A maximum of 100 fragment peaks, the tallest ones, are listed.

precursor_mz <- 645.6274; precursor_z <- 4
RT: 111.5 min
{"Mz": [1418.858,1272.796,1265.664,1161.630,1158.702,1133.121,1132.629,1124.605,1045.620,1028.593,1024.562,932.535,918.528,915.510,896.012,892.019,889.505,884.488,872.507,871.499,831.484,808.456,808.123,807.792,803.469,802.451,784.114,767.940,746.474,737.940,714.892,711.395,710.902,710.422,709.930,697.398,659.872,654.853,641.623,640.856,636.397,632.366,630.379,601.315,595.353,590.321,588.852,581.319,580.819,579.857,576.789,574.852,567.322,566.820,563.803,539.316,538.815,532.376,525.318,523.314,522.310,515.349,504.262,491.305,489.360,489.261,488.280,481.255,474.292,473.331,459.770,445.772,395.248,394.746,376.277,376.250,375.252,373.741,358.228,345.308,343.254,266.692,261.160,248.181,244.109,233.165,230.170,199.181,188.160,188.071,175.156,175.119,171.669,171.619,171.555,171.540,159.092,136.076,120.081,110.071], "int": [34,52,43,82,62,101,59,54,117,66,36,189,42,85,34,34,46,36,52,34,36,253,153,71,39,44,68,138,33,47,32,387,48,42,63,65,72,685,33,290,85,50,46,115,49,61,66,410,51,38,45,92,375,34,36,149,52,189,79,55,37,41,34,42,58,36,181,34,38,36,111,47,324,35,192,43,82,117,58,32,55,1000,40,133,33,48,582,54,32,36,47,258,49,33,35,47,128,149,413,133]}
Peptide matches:
#1 [TMT6plex]-SK[TMT6plex]DEGWFLILGEVDK[TMT6plex]R	very strong, 99%
Chemical formula: C110[13C]12H194N25[15N]3O32
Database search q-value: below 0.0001
Organism: Homo sapiens
Stretches of unproven order: S1-D3, G11-E12, V13-D14
Marked peaks: y1+ +R (175.119) | y2+ +K[TMT6plex] (532.376) | y2++ (266.692) | y4+ +VD (746.474) | y4++ (373.741) | y6+ +GE (932.535) | y7+ +L (1045.620) | y7++ (523.314) | y8+ +I (1158.702) | y8++ (579.857) | y9++ +L (636.397) | y10+ +F (1418.858) | y10++ (709.930) | y12++ +GW (831.484) | y13++ +E (896.012) | b3++ +[TMT6plex]-SK[TMT6plex]D (395.248) | b4+ +E (918.528) | b4++ (459.770) | b5++ +G (488.280) | b6+ +W (1161.630) | b6++ (581.319) | b7++ +F (654.853) | b8++ +L (711.395) | b9++ +I (767.940) | b14++ (1024.562) | y2-NH3+ (515.349) | y3-NH3+ (630.379) | y6-NH3+ (915.510) | y7-NH3+ (1028.593) | FL-CO internal (233.165) | GW internal (244.109) | FL internal (261.160) | GWFL internal (504.262) | F immonium (120.081) | W immonium (159.092) | cleaved tag (230.170)

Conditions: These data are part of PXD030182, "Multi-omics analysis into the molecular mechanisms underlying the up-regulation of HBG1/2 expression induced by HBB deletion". The sample is from Homo sapiens. Sample details: strain: HUDEP2; material: cells; mixed conditions: wild type and HBB knockout. Digestion protease: trypsin. The spectra come from LTQ Orbitrap, and fragmentation was by HCD.